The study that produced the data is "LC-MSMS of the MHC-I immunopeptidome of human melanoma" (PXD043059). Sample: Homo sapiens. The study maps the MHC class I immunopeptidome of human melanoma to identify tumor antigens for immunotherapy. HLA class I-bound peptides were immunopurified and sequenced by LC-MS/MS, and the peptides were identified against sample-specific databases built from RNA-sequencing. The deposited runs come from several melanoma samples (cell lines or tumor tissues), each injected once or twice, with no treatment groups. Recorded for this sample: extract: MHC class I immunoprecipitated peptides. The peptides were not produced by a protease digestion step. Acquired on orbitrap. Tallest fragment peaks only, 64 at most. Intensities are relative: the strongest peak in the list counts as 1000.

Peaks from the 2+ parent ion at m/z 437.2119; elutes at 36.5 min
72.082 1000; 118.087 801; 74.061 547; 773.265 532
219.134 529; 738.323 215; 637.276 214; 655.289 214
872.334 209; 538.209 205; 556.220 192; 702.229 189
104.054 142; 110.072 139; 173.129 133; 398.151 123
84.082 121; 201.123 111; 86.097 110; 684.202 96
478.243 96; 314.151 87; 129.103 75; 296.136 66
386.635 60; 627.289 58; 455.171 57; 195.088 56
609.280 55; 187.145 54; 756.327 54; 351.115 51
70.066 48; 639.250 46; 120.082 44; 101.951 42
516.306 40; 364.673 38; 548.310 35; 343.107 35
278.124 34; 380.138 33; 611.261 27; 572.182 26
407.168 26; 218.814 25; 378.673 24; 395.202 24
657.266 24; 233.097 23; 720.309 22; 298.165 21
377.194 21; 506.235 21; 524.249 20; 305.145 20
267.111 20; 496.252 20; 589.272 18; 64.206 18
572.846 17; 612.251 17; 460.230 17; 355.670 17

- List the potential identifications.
  MEHGTVTV, 0.95

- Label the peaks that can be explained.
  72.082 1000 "immonium V"; 118.087 801 "y_1"; 74.061 547 "immonium T"; 773.265 532 "unknown"
219.134 529 "y_2"; 738.323 215 "b_7-H2O"; 637.276 214 "b_6-H2O"; 655.289 214 "b_6"
872.334 209 "unknown"; 538.209 205 "b_5-H2O"; 556.220 192 "b_5"; 702.229 189 "unknown"
104.054 142 "immonium M"; 110.072 139 "immonium H"; 173.129 133 "unknown"; 398.151 123 "b_3"
84.082 121 "unknown"; 201.123 111 "y_2-H2O"; 86.097 110 "unknown"; 684.202 96 "unknown"
478.243 96 "unknown"; 314.151 87 "unknown"; 129.103 75 "unknown"; 296.136 66 "int HGT"
386.635 60 "unknown"; 627.289 58 "a_6"; 455.171 57 "b_4"; 195.088 56 "int HG"
609.280 55 "unknown"; 187.145 54 "unknown"; 756.327 54 "b_7"; 351.115 51 "unknown"
70.066 48 "unknown"; 639.250 46 "unknown"; 120.082 44 "unknown"; 101.951 42 "unknown"
516.306 40 "unknown"; 364.673 38 "unknown"; 548.310 35 "unknown"; 343.107 35 "unknown"
278.124 34 "int HGT-H2O"; 380.138 33 "b_3-H2O"; 611.261 27 "unknown"; 572.182 26 "unknown"
407.168 26 "unknown"; 218.814 25 "unknown"; 378.673 24 "b_7 2+"; 395.202 24 "int HGTV"
657.266 24 "unknown"; 233.097 23 "a_2"; 720.309 22 "unknown"; 298.165 21 "y_6-H2O 2+"
377.194 21 "unknown"; 506.235 21 "unknown"; 524.249 20 "unknown"; 305.145 20 "unknown"
267.111 20 "int EH"; 496.252 20 "unknown"; 589.272 18 "unknown"; 64.206 18 "unknown"
572.846 17 "unknown"; 612.251 17 "unknown"; 460.230 17 "unknown"; 355.670 17 "unknown"

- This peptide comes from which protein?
  Cell division control protein 45 homolog (CDC45, O75419), residues 499 to 506.